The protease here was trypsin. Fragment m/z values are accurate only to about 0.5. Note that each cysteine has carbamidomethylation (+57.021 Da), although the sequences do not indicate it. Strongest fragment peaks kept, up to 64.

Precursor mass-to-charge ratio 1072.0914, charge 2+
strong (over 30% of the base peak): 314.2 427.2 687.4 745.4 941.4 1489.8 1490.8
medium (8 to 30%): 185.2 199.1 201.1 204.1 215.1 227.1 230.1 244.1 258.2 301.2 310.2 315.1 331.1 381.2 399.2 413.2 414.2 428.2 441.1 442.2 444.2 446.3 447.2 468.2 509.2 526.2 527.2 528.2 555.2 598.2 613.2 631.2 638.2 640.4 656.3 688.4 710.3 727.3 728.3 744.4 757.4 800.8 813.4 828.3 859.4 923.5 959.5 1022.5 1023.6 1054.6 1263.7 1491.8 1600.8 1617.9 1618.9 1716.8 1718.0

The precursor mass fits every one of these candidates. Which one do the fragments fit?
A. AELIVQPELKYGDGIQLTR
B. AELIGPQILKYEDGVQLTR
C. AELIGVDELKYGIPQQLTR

Pick A, AELIVQPELKYGDGIQLTR. Number of matched b and y ions: 13 for A, 5 for B and 5 for C.

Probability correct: 0.99
Fragment annotation:
- 687.4: y(6)
- 1022.5: y(9) +YGD
- 1263.7: y(11) +LK
- 1489.8: y(13) +PE
- 745.4: y(13)(2+)
- 1617.9: y(14) +Q
- 1716.8: y(15) +V
- 201.1: b(2) +AE
- 314.2: b(3) +L
- 427.2: b(4) +I
- 526.2: b(5) +V
- 757.4: b(14)(2+)
- 258.2: y(2)-H2O
- 1600.8: y(14)-NH3
- 399.2: a(4)
- 859.4: y(8) or y(15)(2+)
- 688.4: y(6) M+1
- 1023.6: y(9) M+1
- 1490.8: y(13) M+1
- 1618.9: y(14) M+1
- 1718.0: y(15) M+1